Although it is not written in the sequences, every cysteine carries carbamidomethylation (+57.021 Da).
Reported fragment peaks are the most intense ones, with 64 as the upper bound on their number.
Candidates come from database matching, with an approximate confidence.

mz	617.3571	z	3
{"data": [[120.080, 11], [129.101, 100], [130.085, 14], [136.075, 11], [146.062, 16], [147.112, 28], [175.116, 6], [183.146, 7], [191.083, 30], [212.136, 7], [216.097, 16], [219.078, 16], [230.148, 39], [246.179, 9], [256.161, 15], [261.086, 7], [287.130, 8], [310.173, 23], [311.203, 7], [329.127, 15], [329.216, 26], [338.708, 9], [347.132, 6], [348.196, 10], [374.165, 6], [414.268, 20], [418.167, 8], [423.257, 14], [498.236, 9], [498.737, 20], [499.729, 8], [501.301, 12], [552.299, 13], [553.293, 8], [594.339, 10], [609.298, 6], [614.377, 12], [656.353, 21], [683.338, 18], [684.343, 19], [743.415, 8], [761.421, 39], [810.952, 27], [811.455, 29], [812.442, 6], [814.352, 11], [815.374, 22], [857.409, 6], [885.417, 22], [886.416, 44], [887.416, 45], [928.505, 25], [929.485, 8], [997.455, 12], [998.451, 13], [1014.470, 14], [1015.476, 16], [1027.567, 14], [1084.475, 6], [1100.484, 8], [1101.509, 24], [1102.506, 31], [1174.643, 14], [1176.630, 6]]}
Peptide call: TKVPLHFINAEVSPAVK (confidence 99%)
Chemical formula: C86H140N22O23 | Calculated mass: 1849.0462 Da | Mass error: +1.8 ppm | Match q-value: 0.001 | Cleavage: one end was not made by the enzyme | Residues the ladder does not order: T1-K2, P4-L5, I8-V12, P14-A15
Fragment annotation:
y1 +K 147.112
y2 +V 246.179
y4 +PA 414.268
y5 +S 501.301
y10 1027.567
y11 +F 1174.643
y12(2+) +H 656.353
y14(2+) +PL 761.421
y15(2+) +V 810.952
b2 +TK 230.148
b3 +V 329.216
b6(2+) +PLH 338.708
y1-H2O 129.101
y1-NH3 130.085
b2-H2O 212.136
b3-H2O 311.203
imm F 120.080
y15(2+) 13C 811.455

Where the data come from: Protease used: trypsin. Mass spectrometer: Orbitrap Exploris 480. Fragmentation method: HCD.